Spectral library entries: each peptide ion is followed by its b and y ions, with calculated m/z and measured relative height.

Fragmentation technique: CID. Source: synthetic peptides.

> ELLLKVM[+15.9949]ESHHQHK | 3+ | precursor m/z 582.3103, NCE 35
243.13 174 b2+
343.68 43 y5++
356.22 130 b3+
387.19 348 y6++
412.23 87 y3+
422.25 43 b7++
451.71 87 y7++
469.30 87 b4+
486.78 87 b8++
525.23 130 y8++
549.29 695 y4+
574.77 869 y9++
598.82 43 b10++
638.81 521 y10++
667.35 87 b11++
686.35 174 y5+
695.36 565 y11++
696.47 130 b6+
731.38 130 b12++
751.90 999 y12++
773.38 87 y6+
799.91 739 b13++
972.54 43 b8+

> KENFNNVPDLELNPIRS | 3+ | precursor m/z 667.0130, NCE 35
236.65 30 y4++
262.15 91 y2+
293.67 30 y5++
350.21 61 y6++
374.17 121 b6++
375.24 45 y3+
414.73 30 y7++
423.71 378 b7++
471.27 45 y8++
472.29 908 y4+
519.26 45 b4+
528.79 15 y9++
577.31 999 y10++
586.33 923 y5+
626.85 242 y11++
633.30 121 b5+
650.81 545 b11++
683.87 61 y12++
699.41 515 y6+
707.35 817 b12++
740.89 30 y13++
747.34 439 b6+
764.38 983 b13++
812.90 76 b14++
814.43 30 y14++
828.46 166 y7+
846.41 969 b7+
869.44 287 b15++
871.45 30 y15++
935.97 121 y16++
941.54 45 y8+
943.46 61 b8+
947.49 136 b16++
1056.57 45 y9+
1058.49 45 b9+
1153.62 439 y10+
1171.57 30 b10+
1300.62 61 b11+

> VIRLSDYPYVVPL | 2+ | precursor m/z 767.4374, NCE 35
229.15 200 y2+
328.22 70 y3+
554.30 20 b9++
590.35 30 y5+
603.83 290 b10++
653.36 460 b11++
684.40 20 b6+
687.41 60 y6+
701.89 60 b12++
847.47 70 b7+
850.47 20 y7+
1107.58 30 b9+
1206.65 180 b10+
1305.72 999 b11+

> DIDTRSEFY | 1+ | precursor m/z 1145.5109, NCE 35
601.29 20 b5+
701.33 10 y5+
802.37 999 y6+
817.37 60 b7+
917.40 20 y7+
964.44 50 b8+
1030.48 210 y8+

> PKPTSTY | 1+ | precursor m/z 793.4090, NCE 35
370.16 30 y3+
424.26 20 b4+
511.29 50 b5+
568.26 999 y5+
612.34 210 b6+
696.36 40 y6+

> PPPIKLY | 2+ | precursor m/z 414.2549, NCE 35
182.08 100 y1+
195.11 70 b2+
295.17 90 y2+
317.20 200 y5++
323.72 160 b6++
365.73 999 y6++
405.25 80 b4+
423.26 20 y3+
533.34 120 b5+
633.40 340 y5+
646.43 70 b6+
730.45 180 y6+

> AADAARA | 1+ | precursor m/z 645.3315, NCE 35
258.11 70 b3+
317.19 150 y3+
329.15 60 b4+
388.23 999 y4+
400.18 80 b5+
503.26 80 y5+
556.28 480 b6+
574.29 589 y6+